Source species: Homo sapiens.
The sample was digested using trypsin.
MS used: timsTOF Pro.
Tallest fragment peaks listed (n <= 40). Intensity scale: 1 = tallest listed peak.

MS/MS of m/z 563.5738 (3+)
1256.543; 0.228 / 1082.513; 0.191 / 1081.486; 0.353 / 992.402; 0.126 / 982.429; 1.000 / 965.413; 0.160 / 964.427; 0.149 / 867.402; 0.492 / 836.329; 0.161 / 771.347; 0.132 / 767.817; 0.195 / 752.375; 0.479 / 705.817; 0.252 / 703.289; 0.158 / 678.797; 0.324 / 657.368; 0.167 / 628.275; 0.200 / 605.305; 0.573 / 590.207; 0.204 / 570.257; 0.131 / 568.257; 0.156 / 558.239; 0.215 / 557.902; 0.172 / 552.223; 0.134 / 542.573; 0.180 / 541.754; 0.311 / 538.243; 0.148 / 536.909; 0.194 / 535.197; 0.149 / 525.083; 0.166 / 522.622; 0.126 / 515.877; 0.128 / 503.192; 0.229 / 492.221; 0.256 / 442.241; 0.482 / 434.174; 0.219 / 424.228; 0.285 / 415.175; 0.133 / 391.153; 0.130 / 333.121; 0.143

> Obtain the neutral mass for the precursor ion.
1687.700 Da, obtained as 3 × (m/z − 1.00728).

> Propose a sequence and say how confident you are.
{"M[+15.9949]NATC[+71.0371]VDDFYHGTK": 0.99}

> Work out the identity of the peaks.
333.121 b3+, 424.228 y4-H2O+, 434.174 b4+, 442.241 y4+, 557.902 precursor-NH3+++, 558.239 precursor-NH3+++ iso1, 590.207 b5-H2O+, 605.305 y5+, 628.275 y10++, 678.797 y11++, 752.375 y6+, 771.347 y13++, 867.402 y7+, 964.427 y8-H2O+, 965.413 y8-NH3+, 982.429 y8+, 1081.486 y9+

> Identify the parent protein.
Dihydropyrimidinase-related protein 5 (DPYSL5, Q9BPU6), residues 74 to 87.

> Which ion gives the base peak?
The annotation at m/z 982.429 is y8+, which stands for the last 8 residues (DDFYHGTK), charge 1+.

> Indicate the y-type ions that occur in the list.
y4, y5, y6, y7, y8, y9, y10, y11 and y13.